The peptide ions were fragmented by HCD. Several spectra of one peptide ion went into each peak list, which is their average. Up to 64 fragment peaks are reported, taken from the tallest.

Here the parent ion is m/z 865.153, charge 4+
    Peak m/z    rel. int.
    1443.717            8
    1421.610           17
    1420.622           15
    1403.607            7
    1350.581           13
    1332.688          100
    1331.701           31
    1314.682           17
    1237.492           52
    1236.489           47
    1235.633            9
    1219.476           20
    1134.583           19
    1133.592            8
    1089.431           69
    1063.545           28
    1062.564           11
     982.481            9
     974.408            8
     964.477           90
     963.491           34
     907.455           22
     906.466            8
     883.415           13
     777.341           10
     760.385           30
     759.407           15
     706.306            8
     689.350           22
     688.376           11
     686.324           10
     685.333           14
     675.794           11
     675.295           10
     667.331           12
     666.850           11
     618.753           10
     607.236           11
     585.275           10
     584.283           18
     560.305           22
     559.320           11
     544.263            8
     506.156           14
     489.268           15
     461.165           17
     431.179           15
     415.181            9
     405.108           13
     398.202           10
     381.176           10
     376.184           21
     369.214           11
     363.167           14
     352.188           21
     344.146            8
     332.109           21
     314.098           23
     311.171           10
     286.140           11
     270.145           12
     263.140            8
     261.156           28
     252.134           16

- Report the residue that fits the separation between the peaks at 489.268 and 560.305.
  The match is alanine (A): gap 71.037, residue mass 71.037.

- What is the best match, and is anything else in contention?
  PVNSWTC[+57.0215]EDFLAVDESFQPTAVGFAEALN[+0.9840]NK
Estimated confidence: 85%
Other contenders: PVNSWTC[+57.0215]EDFLAVDESFQPTAVGFAEALNN[+0.9840]K 15%

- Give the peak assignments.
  [(252.134, "internal-PTA-H2O"), (261.156, "y2"), (270.145, "internal-PTA"), (286.140, "internal-AVD"), (311.171, "b3"), (314.098, "internal-DES-H2O"), (332.109, "internal-DES"), (344.146, "internal-VDE"), (363.167, "internal-SFQ"), (369.214, "internal-PTAV"), (376.184, "y3"), (381.176, "b4-NH3"), (398.202, "b4"), (405.108, "internal-C[+57.0215]ED"), (415.181, "internal-AVDE"), (431.179, "internal-VDES"), (489.268, "y4"), (506.156, "internal-TC[+57.0215]ED"), (560.305, "y5"), (584.283, "b5"), (666.850, "y13^2+"), (685.333, "b6"), (689.350, "y6"), (760.385, "y7"), (907.455, "y8"), (964.477, "y9"), (974.408, "b8"), (1063.545, "y10"), (1089.431, "b9"), (1134.583, "y11"), (1219.476, "b10-NH3"), (1235.633, "y12"), (1314.682, "y13-H2O"), (1332.688, "y13"), (1403.607, "b12-NH3"), (1420.622, "b12"), (1421.610, "b12 M+1"), (1443.717, "y14-NH3")]

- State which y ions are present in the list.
  y2, y3, y4, y5, y6, y7, y8, y9, y10, y11, y12 and y13.

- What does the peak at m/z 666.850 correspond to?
  The signal at m/z 666.850 corresponds to y13^2+, namely the last 13 residues (PTAVGFAEALNNK), charge 2+.

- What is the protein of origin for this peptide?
  Acid stress chaperone HdeA (hdeA, P0AES9), residues 33 to 63.